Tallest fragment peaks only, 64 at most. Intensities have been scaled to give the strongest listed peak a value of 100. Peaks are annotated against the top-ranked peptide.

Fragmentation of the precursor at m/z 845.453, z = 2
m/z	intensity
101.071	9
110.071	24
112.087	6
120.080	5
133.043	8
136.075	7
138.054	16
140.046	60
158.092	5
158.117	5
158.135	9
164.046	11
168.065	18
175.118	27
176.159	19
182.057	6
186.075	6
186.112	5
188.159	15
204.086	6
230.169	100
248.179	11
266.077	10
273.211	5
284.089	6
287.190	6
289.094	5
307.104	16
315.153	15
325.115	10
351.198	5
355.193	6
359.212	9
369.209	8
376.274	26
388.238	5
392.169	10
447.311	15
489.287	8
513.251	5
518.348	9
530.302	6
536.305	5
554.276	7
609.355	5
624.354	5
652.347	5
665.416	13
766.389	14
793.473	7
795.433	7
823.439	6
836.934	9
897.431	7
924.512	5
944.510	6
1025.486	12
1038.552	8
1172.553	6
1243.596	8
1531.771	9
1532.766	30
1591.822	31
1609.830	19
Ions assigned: 376.27 (y(1) +K[TMT6plex]), 447.31 (y(2) +A), 518.35 (y(3) +A), 665.42 (y(4) +F), 793.47 (y(5) +Q), 924.51 (y(6) +M), 1038.55 (y(7) +N), 287.19 (b(1) +[TMT6plex]-G), 388.24 (b(2) +T), 489.29 (b(3) +T), 652.35 (b(4) +Y), 766.39 (b(5) +N), 897.43 (b(6) +M), 1025.49 (b(7) +Q), 1172.55 (b(8) +F), 1243.60 (b(9) +A), 624.35 (a(4)), 836.93 (prec-NH3^2), 101.07 (immonium Q), 120.08 (immonium F), 136.08 (immonium Y), 230.17 (cleaved tag)
Best hit: [TMT6plex]-GTTYNMQFAAK[TMT6plex] (0.99)
Intensity explained: 37% | Bonds covered: 10 of 10 | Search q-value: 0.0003 | Measured neutral mass: 1688.891 Da

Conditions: The specimen is from Nematostella vectensis. Experimental condition: material: decellularized mesoglea (extracellular matrix). Digestion: trypsin. Instrument = Q Exactive.